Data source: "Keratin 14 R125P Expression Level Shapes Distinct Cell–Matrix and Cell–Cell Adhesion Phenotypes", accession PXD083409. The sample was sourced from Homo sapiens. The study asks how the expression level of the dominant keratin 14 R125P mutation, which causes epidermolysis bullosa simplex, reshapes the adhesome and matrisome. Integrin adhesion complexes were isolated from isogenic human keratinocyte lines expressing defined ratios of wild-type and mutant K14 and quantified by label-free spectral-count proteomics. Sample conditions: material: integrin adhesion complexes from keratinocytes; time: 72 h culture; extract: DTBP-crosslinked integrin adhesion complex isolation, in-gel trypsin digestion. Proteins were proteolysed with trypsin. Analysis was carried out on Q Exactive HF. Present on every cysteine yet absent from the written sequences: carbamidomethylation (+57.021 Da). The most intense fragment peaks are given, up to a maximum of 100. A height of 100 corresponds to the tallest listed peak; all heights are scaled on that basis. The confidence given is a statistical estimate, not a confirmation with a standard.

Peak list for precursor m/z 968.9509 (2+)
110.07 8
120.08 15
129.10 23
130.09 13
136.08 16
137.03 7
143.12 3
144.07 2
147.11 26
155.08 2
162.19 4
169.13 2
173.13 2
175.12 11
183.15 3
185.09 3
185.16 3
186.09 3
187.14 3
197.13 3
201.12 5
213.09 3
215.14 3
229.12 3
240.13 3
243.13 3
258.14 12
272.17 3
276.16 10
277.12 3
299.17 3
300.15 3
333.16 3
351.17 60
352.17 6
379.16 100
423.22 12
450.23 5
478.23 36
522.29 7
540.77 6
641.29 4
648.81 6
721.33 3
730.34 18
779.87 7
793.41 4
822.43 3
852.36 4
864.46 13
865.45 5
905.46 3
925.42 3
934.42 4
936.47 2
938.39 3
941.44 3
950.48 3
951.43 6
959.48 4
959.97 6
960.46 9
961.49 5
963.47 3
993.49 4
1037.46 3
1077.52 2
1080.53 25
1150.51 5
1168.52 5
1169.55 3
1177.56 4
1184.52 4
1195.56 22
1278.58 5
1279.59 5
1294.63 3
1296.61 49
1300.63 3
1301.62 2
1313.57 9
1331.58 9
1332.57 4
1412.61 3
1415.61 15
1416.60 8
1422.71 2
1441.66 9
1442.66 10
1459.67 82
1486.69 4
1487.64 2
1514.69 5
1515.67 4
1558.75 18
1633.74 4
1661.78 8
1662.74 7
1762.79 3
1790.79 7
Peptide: GGELVYTDSEARDVFEK + a sodium ion in place of a proton (+21.982 Da) (site open)
Confidence in the match: very likely
Other possibilities: none in contention
Peak identities: 120.08: imm(F); 129.10: y1-18; 130.09: y1-17; 136.08: imm(Y); 147.11: y1; 258.14: y2-18; 276.16: y2; 277.12: internal FE; 351.17: a4; 379.16: b4; 423.22: y3; 450.23: a5; 478.23: b5; 522.29: y4; 540.77: y9^2; 641.29: b6; 648.81: y11^2; 721.33: y12-18^2; 730.34: y12^2; 779.87: y13^2; 793.41: y6; 864.46: y7; 993.49: y8; 1080.53: y9; 1177.56: y10-18; 1195.56: y10; 1278.58: y11-18; 1279.59: y11-17; 1296.61: y11; 1415.61: b13; 1441.66: y12-18; 1442.66: y12-17; 1459.67: y12; 1486.69: a14; 1514.69: b14; 1558.75: y13; 1762.79: a16; 1790.79: b16